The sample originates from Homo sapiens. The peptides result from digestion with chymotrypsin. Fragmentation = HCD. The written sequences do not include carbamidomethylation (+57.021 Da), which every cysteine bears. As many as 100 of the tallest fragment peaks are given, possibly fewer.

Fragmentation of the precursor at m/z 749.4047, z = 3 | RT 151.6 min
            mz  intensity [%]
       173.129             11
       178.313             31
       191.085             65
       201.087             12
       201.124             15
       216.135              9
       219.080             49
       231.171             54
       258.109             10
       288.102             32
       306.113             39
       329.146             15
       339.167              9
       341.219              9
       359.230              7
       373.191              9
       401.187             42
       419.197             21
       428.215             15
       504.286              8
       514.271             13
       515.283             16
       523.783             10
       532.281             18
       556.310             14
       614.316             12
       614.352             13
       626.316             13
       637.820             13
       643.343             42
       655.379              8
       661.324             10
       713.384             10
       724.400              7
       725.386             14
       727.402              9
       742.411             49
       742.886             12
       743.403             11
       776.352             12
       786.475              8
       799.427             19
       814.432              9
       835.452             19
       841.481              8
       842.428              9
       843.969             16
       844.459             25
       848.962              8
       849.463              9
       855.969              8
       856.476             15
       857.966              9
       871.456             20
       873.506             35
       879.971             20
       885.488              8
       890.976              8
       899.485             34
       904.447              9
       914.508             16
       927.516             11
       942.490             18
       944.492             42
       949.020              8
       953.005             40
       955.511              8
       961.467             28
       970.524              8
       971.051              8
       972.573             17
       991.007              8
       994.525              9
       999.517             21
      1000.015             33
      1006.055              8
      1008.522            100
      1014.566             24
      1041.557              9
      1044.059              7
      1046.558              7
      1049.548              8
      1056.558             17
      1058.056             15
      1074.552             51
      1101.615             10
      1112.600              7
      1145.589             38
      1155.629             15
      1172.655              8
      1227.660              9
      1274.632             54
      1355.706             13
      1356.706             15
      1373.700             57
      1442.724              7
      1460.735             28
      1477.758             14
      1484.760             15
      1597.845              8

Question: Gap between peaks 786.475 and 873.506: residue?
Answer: The gap is 87.031, which matches serine (S), residue mass 87.032.

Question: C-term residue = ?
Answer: Leucine or isoleucine, symbol L/I.

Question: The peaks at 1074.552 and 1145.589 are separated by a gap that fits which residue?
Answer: gap=71.037; residue=alanine (A); residue mass=71.037

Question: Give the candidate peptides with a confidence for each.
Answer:
1) SMSLLEDKGLAEVSKVAEQVL (99%)

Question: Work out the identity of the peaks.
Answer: 173.129 internal-SL-CO, 191.085 a(2), 201.087 internal-AE, 201.124 internal-SL, 216.135 internal-SK, 219.080 b(2), 231.171 y(2), 258.109 internal-EQ, 288.102 b(3)-H2O, 306.113 b(3), 329.146 internal-AEQ, 341.219 y(3)-H2O, 359.230 y(3), 401.187 b(4)-H2O, 419.197 b(4), 428.215 internal-VAEQ, 504.286 a(5), 514.271 b(5)-H2O, 532.281 b(5), 637.820 b(12)(2+), 661.324 b(6), 743.403 precursor-H2O(3+), 776.352 b(7), 786.475 y(7), 835.452 b(16)-H2O(2+), 844.459 b(16)(2+), 848.962 y(16)-H2O(2+), 849.463 y(16)-H2O(2+)+i, 856.476 y(8)-NH3, 857.966 y(16)(2+), 871.456 b(17)-NH3(2+), 873.506 y(8), 879.971 b(17)(2+), 904.447 b(8), 914.508 y(17)(2+), 944.492 b(18)(2+), 961.467 b(9), 971.051 y(18)(2+), 972.573 y(9), 999.517 b(19)-H2O(2+), 1000.015 b(19)-NH3(2+), 1006.055 y(19)-NH3(2+), 1008.522 b(19)(2+), 1014.566 y(19)(2+), 1046.558 a(10), 1049.548 b(20)-NH3(2+), 1058.056 b(20)(2+), 1074.552 b(10), 1101.615 y(10), 1145.589 b(11), 1155.629 y(11)-NH3, 1172.655 y(11), 1274.632 b(12), 1373.700 b(13), 1442.724 b(14)-H2O, 1460.735 b(14)

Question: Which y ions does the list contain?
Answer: y2, y3, y7, y8, y9, y10, y11, y16, y17, y18 and y19.